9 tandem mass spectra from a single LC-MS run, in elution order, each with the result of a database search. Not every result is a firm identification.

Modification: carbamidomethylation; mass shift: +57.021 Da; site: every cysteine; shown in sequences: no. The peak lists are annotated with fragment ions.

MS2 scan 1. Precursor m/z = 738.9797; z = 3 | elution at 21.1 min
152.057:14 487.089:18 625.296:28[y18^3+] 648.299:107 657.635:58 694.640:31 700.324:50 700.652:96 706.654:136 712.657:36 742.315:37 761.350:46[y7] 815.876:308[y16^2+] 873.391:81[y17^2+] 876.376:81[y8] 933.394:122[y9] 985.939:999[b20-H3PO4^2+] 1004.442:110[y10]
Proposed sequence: S(+79.97)SSKDSRPSQAAGDNQGDEAK
Confidence: 35%
Alternatives: SS(+79.97)SKDSRPSQAAGDNQGDEAK (30%); SSS(+79.97)KDSRPSQAAGDNQGDEAK (25%)

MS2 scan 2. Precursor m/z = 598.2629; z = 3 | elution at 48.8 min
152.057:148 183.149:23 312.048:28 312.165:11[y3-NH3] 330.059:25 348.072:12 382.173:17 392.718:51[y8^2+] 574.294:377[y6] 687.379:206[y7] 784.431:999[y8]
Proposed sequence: SS(+79.97)SVGSSSSYPISSAGPR
Confidence: 10%
Alternatives: SSSVGSSS(+79.97)SYPISSAGPR (10%); SSSVGSS(+79.97)SSYPISSAGPR (10%); S(+79.97)SSVGSSSSYPISSAGPR (10%)

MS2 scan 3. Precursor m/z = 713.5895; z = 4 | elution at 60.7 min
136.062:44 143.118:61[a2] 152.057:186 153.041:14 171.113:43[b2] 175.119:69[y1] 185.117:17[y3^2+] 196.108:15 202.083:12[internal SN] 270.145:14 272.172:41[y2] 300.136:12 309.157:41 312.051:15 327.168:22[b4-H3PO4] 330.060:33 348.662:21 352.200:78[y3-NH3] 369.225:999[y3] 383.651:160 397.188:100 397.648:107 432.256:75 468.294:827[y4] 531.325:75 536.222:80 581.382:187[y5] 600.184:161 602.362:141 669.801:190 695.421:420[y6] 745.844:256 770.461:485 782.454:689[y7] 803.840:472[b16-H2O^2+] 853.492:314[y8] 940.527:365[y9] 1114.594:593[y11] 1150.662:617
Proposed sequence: AVSS(+79.97)PPTS(+79.97)PRPGSAATISSSASNIVPPR
Confidence: 35%
Alternatives: AVSS(+79.97)PPTSPRPGS(+79.97)AATISSSASNIVPPR (10%); AVS(+79.97)SPPTS(+79.97)PRPGSAATISSSASNIVPPR (10%); AVSSPPTS(+79.97)PRPGS(+79.97)AATISSSASNIVPPR (5%)

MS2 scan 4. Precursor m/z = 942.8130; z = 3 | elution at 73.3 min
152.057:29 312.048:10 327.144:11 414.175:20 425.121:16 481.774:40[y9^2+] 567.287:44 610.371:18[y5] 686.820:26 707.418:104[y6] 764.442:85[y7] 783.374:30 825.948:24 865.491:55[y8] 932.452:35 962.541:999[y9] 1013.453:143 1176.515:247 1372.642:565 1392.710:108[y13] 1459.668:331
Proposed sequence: S(+79.97)KS(+79.97)PPKVPIVIQDDSLPTGPPPQIR
Confidence: 80%
Alternatives: SKS(+79.97)PPKVPIVIQDDS(+79.97)LPTGPPPQIR (5%)

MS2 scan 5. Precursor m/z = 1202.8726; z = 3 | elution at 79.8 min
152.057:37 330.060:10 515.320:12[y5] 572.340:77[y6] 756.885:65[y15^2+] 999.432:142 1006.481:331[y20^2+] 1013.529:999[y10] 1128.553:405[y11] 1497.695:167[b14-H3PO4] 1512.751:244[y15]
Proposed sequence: EVDPS(+79.97)TGELQSLQMPESEGPSSLDPSQEGPTGLK
Confidence: 25%
Alternatives: EVDPSTGELQS(+79.97)LQMPESEGPSSLDPSQEGPTGLK (25%); EVDPST(+79.97)GELQSLQMPESEGPSSLDPSQEGPTGLK (10%)

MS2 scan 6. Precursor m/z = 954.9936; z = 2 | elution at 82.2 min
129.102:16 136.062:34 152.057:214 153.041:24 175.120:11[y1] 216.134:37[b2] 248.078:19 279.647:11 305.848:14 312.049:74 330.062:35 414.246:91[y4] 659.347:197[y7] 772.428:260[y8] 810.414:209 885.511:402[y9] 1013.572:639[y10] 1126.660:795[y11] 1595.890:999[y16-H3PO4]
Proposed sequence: SKS(+79.97)EASLLQLLSGTPAAR
Confidence: 60%
Alternatives: SKSEAS(+79.97)LLQLLSGTPAAR (25%)

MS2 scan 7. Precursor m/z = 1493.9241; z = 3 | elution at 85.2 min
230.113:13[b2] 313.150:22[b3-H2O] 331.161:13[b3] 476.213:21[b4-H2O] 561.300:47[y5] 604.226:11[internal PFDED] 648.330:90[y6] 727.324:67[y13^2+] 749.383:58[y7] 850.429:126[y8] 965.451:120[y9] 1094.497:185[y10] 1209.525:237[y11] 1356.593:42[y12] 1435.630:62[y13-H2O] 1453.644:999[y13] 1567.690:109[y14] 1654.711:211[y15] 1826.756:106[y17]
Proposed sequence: TQTYPTDWS(+79.97)DDESNNPFSSTDANGDSNPFDEDTTSGTEVR
Confidence: 20%
Alternatives: TQTYPTDWSDDESNNPFS(+79.97)STDANGDSNPFDEDTTSGTEVR (15%); TQTYPTDWSDDESNNPFSS(+79.97)TDANGDSNPFDEDTTSGTEVR (15%); TQTYPTDWSDDES(+79.97)NNPFSSTDANGDSNPFDEDTTSGTEVR (15%)

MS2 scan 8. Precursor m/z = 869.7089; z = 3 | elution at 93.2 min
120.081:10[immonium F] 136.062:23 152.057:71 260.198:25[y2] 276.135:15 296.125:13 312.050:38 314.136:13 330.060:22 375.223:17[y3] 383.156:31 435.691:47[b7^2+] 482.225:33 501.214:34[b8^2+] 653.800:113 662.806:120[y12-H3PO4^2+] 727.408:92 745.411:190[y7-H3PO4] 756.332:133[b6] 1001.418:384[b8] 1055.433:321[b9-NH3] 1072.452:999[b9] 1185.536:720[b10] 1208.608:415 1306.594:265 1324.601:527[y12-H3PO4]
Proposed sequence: HNLFEDNMALPS(+79.97)ESVSS(+79.97)LTDLK
Confidence: 20%
Alternatives: HNLFEDNMALPS(+79.97)ESVS(+79.97)SLTDLK (20%); HNLFEDNMALPSES(+79.97)VSS(+79.97)LTDLK (20%); HNLFEDNMALPSES(+79.97)VS(+79.97)SLTDLK (10%)

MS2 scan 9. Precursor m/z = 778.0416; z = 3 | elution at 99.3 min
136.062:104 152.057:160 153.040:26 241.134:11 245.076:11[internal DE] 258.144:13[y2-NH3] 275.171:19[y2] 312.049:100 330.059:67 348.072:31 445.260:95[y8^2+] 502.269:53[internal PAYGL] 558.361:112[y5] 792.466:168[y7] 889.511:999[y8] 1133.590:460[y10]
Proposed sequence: S(+79.97)LSQSFENLLDEPAYGLIQK
Confidence: 35%
Alternatives: SLSQS(+79.97)FENLLDEPAYGLIQK (30%); SLS(+79.97)QSFENLLDEPAYGLIQK (25%)

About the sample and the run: Species: Mus musculus. The sample: extract: TiO2 phosphopeptide enrichment. Protein cleavage by trypsin. Run on Q Exactive Plus.